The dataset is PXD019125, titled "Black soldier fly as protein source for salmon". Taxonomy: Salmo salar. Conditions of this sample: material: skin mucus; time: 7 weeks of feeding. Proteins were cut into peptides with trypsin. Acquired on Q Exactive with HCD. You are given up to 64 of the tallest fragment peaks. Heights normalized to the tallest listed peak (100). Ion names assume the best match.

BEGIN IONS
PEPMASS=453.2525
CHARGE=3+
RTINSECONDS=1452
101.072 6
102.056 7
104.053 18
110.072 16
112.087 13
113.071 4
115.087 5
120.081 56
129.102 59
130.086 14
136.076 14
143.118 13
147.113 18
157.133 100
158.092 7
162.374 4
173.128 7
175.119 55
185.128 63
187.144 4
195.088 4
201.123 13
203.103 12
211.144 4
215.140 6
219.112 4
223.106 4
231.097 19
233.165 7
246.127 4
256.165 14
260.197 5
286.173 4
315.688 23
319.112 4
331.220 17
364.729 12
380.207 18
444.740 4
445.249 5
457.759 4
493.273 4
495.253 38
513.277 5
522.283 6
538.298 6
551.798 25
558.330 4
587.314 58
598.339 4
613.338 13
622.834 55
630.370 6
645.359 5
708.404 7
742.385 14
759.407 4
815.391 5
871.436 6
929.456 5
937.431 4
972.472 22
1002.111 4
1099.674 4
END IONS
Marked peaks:
mz,ion
175.119,y1 +R
331.220,y2 +R
630.370,y5 +GLE
315.688,y5²⁺
759.407,y6 +E
380.207,y6²⁺
495.253,y8²⁺ +TE
551.798,y9²⁺ +I
587.314,y10²⁺ +A
622.834,y11²⁺ +A
185.128,b2 +LA
256.165,b3 +A
158.092,y1-NH3
613.338,y5-NH3
742.385,y6-NH3
972.472,y8-NH3
157.133,a2
187.144,internal IT-CO
203.103,internal TE-CO
215.140,internal IT
231.097,internal TE
102.056,imm E
112.087,imm R-NH3
Matches:
  LAAITEEGLERR, almost certain
Modified residues: none
Elemental formula: C57H100N18O20
Calculated monoisotopic mass: 1356.7361 Da
Mass error: -0.3 ppm
Bond coverage: 8 of 11
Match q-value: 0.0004
Order taken from the database: T5-E6, G8-E10